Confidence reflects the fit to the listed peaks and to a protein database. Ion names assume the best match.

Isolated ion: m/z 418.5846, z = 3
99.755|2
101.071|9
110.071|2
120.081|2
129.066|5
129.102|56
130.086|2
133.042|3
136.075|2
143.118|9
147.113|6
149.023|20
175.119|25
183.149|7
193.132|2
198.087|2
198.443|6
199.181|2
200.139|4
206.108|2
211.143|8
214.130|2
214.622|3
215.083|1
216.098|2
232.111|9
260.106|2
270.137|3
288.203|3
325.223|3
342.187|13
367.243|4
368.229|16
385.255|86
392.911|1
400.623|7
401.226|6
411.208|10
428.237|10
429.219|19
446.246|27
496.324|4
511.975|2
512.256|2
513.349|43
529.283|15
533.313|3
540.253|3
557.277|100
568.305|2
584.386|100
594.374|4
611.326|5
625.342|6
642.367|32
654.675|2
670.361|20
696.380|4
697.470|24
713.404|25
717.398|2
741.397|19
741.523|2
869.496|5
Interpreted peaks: y(1) 175.119 | y(2) 288.203 | y(3) 385.255 | y(3)++ 193.132 | y(4) 513.349 | y(5) 584.386 | y(6) 697.470 | b(2) 214.130 | b(3) 342.187 | b(4) 429.219 | b(5) 557.277 | b(6) 670.361 | b(7) 741.397 | b(8) 869.496 | y(3)-H2O 367.243 | y(3)-NH3 368.229 | y(4)-NH3 496.324 | b(4)-H2O 411.208 | b(4)-H2O++ 206.108 | b(5)-NH3 540.253 | b(5)-H2O++ 270.137 | a(4) 401.226 | a(5) 529.283 | a(6) 642.367 | a(7) 713.404 | int. PI-CO 183.149 | int. QS-H2O 198.087 | int. AK 200.139 | int. PI 211.143 | int. QS 216.098 | imm(Q) 101.071
Peptide call: RGQSQIAKPIR
Estimated confidence: high
Mods: none; Chemical formula: C53H96N20O15; Calculated monoisotopic mass: 1252.7364 Da; Error: -3.5 ppm; Bond coverage: 9 of 10; Protein: Kinesin heavy chain (A0A3Q0KBF8); Location: 996-1006; Order not fixed by the main ion series: R1-G2

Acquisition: Source organism: Schistosoma mansoni. Sample conditions: material: esophageal fragment of adult worm; time: adult, 45 days after mouse infection. Digestion was done with trypsin. What were the spectra measured on? Q Exactive HF.